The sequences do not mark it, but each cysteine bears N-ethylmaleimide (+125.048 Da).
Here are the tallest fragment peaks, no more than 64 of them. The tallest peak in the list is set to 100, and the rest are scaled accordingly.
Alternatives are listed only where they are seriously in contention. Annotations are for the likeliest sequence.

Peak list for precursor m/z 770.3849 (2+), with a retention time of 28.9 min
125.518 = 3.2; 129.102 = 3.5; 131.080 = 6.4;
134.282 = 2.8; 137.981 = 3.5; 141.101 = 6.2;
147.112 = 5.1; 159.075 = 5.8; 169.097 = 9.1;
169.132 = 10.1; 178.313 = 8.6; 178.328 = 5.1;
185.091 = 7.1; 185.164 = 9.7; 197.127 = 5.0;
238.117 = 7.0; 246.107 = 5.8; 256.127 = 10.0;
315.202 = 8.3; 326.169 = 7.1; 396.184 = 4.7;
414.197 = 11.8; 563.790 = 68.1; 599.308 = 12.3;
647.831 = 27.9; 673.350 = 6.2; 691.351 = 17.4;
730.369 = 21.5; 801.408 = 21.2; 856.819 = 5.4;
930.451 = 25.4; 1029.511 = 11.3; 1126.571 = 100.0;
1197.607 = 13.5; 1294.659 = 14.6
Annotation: y1 +K 147.112; y3 +PA 315.202; y7 673.350; y8 +G 730.369; y9 +A 801.408; y10 +E 930.451; y11 +V 1029.511; y12 +P 1126.571; y12²⁺ 563.790; y13 +A 1197.607; y13²⁺ 599.308; y14 +P 1294.659; y14²⁺ 647.831; y15²⁺ +S 691.351; b2 +SA 159.075; b3 +S 246.107; b5 +PA 414.197; y1-H2O 129.102; b5-H2O 396.184; a2 131.080; int. PA-CO 141.101; int. PA 169.097; int. PV-CO 169.132; int. SP 185.091; int. PV 197.127; int. ASP-H2O 238.117; int. ASP 256.127; int. PVE 326.169
Top hit: SASPAPVEAGPSSSPAK
Probability correct: 99%
Formula: C65H106N18O25; Monoisotopic mass: 1538.7577 Da; Error: -1.6 ppm; Bonds covered: 11 of 16; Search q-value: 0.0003; Measured neutral mass: 1538.755 Da

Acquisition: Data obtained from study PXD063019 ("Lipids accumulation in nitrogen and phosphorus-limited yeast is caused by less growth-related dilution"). Organisms in this study: Yarrowia lipolytica and Rhodotorula toruloides. Enzyme used for proteolysis: trypsin. Note that fragmentation was by HCD.